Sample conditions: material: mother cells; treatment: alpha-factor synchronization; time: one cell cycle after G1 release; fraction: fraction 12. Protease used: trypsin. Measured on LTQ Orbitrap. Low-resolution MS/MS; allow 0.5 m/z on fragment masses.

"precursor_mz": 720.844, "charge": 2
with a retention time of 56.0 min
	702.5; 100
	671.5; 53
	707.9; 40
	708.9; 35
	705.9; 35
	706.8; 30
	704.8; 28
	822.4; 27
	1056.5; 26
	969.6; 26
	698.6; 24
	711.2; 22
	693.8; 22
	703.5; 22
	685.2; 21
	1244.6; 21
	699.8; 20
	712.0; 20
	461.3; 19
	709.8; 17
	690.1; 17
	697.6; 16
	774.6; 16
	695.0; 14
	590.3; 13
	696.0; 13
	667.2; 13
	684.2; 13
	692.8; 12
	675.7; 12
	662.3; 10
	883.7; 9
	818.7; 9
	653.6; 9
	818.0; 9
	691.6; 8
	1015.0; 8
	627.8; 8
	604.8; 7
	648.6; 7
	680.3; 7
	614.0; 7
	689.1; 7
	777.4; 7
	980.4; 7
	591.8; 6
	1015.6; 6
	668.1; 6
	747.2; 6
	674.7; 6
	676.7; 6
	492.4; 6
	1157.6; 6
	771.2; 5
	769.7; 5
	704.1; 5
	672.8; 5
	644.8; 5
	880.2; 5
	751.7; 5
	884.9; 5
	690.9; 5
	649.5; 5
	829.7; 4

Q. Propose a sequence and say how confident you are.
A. VPSTSFTMEGTQR
Probability: 0.99
Could also be: none

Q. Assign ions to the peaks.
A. 671.5 is y12(2+), 822.4 is y7, 1056.5 is y9, 969.6 is y8, 1244.6 is y11, 461.3 is y4, 590.3 is y5, 980.4 is b9, 1157.6 is y10

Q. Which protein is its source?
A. GID complex subunit 1 (VID30, P53076), residues 465 to 477.

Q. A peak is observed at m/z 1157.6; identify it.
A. m/z 1157.6 = y10; the last 10 residues (TSFTMEGTQR), charge 1+.

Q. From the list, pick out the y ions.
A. y4, y5, y7, y8, y9, y10, y11 and y12.